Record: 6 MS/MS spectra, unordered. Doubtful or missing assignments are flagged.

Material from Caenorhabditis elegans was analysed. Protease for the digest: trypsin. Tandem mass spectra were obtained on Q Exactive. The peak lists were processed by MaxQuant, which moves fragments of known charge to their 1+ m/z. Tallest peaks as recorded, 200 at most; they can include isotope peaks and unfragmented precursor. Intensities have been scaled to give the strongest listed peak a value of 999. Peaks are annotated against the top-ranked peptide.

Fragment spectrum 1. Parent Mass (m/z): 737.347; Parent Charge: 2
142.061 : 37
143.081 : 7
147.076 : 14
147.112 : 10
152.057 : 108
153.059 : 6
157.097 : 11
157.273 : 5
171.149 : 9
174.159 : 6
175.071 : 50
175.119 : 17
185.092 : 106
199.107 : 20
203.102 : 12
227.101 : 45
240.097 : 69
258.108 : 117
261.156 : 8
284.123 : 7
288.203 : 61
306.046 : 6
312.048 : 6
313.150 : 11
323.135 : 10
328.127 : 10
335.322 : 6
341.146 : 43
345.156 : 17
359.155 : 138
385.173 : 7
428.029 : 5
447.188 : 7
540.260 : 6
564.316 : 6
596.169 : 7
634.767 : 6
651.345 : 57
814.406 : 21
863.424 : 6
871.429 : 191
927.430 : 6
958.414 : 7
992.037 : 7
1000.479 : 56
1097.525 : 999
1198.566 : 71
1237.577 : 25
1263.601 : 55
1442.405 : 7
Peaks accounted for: y1 175.119 | y2 288.203 | y4 564.316 | y5 651.345 | y6 814.406 | y7 871.429 | y8 1000.479 | y9 1097.525 | y10 1198.566 | b2 175.071 | y9-H2O++ 540.260 | b3-H2O 258.108 | b4-H2O 359.155 | a2 147.076 | int(TT-H2O) 185.092 | int(TP) 199.107 | int(TT) 203.102 | int(PE) 227.101 | int(PEG) 284.123 | int(TPEG) 385.173 | int(PEGY) 447.188
Candidates:
1) SSTTPEGYSFELR (near certain)
Modified residues: none
Backbone bonds with an ion: 10 of 12
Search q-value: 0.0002
Source protein: RRM domain-containing protein (CELE_W05F2.6, Q9TYT7)
Residues: 168-180

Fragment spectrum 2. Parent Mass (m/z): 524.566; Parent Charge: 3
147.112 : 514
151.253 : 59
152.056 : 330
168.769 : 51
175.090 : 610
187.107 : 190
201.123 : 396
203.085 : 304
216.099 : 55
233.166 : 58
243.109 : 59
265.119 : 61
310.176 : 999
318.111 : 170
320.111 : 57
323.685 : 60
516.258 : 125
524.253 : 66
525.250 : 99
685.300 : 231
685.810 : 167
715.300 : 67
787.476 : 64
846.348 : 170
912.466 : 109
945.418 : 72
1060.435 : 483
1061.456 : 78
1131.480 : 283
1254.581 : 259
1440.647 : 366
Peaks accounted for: y1 147.112 | y2 310.176 | y11 1254.581 | y12++ 685.300 | y13 1440.647 | b2 203.085 | b3 318.111 | a2 175.090
Candidates:
1) MADVMAGRADEDYK (very likely)
Modified residues: none
Backbone bonds with an ion: 5 of 13
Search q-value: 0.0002
Source protein: Protein SDA1 homolog (pro-3, Q9NEU2)
Residues: 728-741

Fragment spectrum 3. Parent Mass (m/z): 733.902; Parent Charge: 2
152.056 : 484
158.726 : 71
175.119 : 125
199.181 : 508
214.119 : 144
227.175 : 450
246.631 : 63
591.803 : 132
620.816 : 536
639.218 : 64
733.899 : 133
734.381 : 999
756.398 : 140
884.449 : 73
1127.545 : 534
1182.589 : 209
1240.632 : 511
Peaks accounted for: y1 175.119 | y6 756.398 | y7 884.449 | y9 1127.545 | y10 1240.632 | y10++ 620.816 | b2 227.175 | a2 199.181 | precursor++ 733.899
Candidates:
1) IILNEQHETTIR (very likely)
Modified residues: none
Backbone bonds with an ion: 5 of 11
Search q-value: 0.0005
Source protein: Vitellogenin-6 (vit-6, P18948)
Residues: 558-569

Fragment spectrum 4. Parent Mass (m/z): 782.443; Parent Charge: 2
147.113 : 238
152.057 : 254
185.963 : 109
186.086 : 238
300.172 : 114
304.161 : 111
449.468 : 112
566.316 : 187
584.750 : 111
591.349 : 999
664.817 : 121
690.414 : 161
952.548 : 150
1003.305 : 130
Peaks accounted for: y1 147.113 | y5 591.349 | y6 690.414 | y8 952.548 | b2 186.086
Candidates:
1) GQAELLYVVPFISK (very likely)
Modified residues: none
Backbone bonds with an ion: 5 of 13
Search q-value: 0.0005
Source protein: CCR4-NOT transcription complex subunit let-711 (let-711, Q20937)
Residues: 1414-1427

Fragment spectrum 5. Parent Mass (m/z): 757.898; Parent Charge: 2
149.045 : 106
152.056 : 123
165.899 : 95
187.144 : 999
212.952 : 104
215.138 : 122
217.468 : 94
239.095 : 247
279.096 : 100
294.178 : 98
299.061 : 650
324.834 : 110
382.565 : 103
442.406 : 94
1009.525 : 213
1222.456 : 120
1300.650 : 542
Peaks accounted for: y2 294.178 | y9 1009.525 | y12 1300.650 | b2 215.138 | a2 187.144
Candidates:
1) TLGSFYEGGPVLFK (toss-up)

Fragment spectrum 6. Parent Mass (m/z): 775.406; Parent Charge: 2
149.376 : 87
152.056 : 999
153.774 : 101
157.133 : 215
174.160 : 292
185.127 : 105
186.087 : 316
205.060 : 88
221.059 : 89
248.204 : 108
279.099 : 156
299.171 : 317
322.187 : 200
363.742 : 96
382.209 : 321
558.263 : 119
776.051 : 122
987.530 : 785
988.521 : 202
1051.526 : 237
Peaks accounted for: y2 322.187 | y9 1051.526 | b2 186.087 | b3 299.171 | y9-CH4SO 987.530 | b4-H2O 382.209
Candidates:
1) NAITVPM(ox)SALVDFR (very likely)
Modified residues: oxidation on M7
Backbone bonds with an ion: 4 of 13
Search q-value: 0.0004
Source protein: Transcriptional activator plp-1 (plp-1, Q94230)
Residues: 201-214